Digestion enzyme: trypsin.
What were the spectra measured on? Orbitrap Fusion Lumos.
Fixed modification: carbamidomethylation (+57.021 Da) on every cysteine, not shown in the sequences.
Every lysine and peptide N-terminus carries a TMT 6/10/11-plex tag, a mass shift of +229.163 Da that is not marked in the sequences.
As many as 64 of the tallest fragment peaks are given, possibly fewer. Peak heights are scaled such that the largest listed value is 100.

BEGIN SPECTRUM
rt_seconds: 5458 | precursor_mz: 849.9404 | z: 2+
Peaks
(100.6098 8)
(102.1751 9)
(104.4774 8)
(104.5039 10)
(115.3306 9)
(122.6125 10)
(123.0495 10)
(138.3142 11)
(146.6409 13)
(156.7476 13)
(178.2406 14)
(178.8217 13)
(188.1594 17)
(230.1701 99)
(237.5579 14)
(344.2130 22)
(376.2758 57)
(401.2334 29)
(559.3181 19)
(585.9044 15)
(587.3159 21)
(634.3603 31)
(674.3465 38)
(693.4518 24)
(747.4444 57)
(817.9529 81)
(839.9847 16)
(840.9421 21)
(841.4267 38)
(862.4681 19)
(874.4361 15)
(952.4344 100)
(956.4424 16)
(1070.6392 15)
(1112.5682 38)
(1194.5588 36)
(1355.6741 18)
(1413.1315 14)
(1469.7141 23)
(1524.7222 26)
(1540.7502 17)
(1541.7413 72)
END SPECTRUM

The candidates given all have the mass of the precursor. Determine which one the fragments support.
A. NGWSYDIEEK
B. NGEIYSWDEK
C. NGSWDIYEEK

Candidate A. The b and y ion matches total 12 for A, 5 for B and 7 for C.

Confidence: almost certain, 99%
Explained peaks: b6 = 952.4344; cleaved tag = 230.1701; y1 = 376.2758; y4 = 747.4444; b4 = 674.3465; p-NH3 2+ = 841.4267; y7 = 1112.5682; b8 = 1194.5588; y3 = 634.3603; b2 = 401.2334; b1 = 344.2130; p-H2O 2+ = 840.9421; b3 = 587.3159; a3 = 559.3181; y5 = 862.4681; y9 = 1355.6741